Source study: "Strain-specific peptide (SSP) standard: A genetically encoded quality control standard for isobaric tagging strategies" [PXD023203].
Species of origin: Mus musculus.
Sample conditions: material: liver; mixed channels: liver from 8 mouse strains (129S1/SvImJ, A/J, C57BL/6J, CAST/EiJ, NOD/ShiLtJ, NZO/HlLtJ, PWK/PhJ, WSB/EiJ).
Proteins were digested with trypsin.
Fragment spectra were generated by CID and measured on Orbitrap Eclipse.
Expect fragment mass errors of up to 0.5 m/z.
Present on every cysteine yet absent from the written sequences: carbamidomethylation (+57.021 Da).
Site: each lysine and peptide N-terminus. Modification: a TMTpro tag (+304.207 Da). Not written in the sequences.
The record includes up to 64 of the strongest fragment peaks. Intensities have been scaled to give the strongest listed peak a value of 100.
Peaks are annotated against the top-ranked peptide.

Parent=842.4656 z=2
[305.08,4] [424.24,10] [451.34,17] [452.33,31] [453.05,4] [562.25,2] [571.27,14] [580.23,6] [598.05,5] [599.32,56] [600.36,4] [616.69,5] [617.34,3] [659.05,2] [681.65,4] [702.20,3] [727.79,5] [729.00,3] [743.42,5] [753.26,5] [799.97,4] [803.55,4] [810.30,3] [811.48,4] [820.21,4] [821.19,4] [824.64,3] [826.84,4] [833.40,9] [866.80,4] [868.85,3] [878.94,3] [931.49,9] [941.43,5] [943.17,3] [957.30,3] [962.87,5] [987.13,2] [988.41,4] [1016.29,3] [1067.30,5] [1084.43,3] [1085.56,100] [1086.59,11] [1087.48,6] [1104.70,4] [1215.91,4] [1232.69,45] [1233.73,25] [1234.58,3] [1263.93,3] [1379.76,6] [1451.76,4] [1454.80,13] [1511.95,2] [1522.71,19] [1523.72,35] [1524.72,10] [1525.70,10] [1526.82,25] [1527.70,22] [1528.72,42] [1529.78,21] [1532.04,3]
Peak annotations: y1 +K (451.34); y2 +E (580.23); y3 +Y (743.42); y5 +ST (931.49); y7 +PG (1085.56); y8 +F (1232.69); b1 +F (452.33); b2 +F (599.32); b6 (941.43); b7 +Y (1104.70); a1 (424.24); a2 (571.27); prec-H2O++ (833.40); b2 13C (600.36); y8 13C (1233.73)
Leading candidate: FFPGSTYEK
Reliability: 0.99
Modified residues: only the fixed ones | Monoisotopic mass: 1682.9165 Da | Intensity explained: 49% | Backbone bonds with an ion: 6 of 8 | Organism: Mus musculus | Measured neutral mass: 1682.917 Da | Residues whose order the peaks leave open: P3-G4, S5-T6